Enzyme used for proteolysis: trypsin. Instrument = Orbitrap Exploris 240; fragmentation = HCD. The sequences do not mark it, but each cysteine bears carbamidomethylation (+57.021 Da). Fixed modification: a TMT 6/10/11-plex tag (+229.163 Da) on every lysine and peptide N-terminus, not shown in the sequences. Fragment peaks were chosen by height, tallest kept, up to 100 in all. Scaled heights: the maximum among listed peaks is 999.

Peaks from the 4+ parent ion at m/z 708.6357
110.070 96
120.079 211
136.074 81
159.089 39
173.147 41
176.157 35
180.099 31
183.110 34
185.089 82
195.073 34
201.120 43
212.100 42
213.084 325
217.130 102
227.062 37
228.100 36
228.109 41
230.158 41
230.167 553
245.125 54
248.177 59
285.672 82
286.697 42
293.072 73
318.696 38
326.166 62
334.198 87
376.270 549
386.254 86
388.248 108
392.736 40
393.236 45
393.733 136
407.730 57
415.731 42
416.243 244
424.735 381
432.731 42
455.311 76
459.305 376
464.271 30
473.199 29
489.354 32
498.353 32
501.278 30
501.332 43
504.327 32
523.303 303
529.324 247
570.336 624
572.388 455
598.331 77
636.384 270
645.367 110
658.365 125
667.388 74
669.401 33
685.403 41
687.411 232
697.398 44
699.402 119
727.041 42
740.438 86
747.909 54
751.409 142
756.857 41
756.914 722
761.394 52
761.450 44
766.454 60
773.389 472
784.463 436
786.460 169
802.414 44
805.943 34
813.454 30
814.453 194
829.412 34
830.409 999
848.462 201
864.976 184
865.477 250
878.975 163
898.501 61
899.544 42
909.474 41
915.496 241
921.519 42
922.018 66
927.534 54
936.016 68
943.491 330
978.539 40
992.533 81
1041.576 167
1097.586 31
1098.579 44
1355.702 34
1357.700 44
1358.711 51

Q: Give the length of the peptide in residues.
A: It has 18 residues.

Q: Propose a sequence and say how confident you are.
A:
  WIEDGIPKDPFLNPDLM(ox)K (firm, 99%)

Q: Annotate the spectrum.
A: 120.079 (immonium F) | 159.089 (immonium W) | 185.089 (int DP-CO) | 212.100 (int NP) | 213.084 (int DP) | 217.130 (int PF-CO) | 230.167 (tag ion) | 245.125 (int PF) | 286.697 (y3-CH4SO++) | 318.696 (y3++) | 326.166 (int PDL) | 376.270 (y1) | 388.248 (a1) | 392.736 (y5-CH4SO++) | 415.731 (y5-H2O++) | 416.243 (b1) | 424.735 (y5++) | 455.311 (int PK) | 459.305 (y2-CH4SO) | 473.199 (int PDLM(ox)) | 501.332 (a2) | 523.303 (y2) | 529.324 (b2) | 570.336 (int PKD) | 572.388 (y3-CH4SO) | 636.384 (y3) | 658.365 (b3) | 667.388 (int PKDP) | 687.411 (y4-CH4SO) | 699.402 (b8++) | 747.909 (b9-H2O++) | 751.409 (y4) | 756.914 (b9++) | 773.389 (b4) | 784.463 (y5-CH4SO) | 802.414 (a5) | 814.453 (int PKDPF) | 830.409 (b5) | 848.462 (y5) | 878.975 (b11++) | 898.501 (y6-CH4SO) | 915.496 (a6) | 927.534 (int PKDPFL) | 936.016 (y12-H2O++) | 943.491 (b6) | 992.533 (b13++) | 1098.579 (b15++)

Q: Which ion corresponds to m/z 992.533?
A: m/z: 992.533 | Ion: b13++ | Description: the first 13 residues (WIEDGIPKDPFLN), charge 2+

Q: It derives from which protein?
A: Guanine nucleotide-binding protein G(I)/G(S)/G(O) subunit gamma-13 (Gng13, Q9JMF3), residues 37 to 54.

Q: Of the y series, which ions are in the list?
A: y1, y2, y3, y4 and y5.

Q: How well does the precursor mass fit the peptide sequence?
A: Referenced to the computed m/z of 708.6460, the error is -14.5 ppm.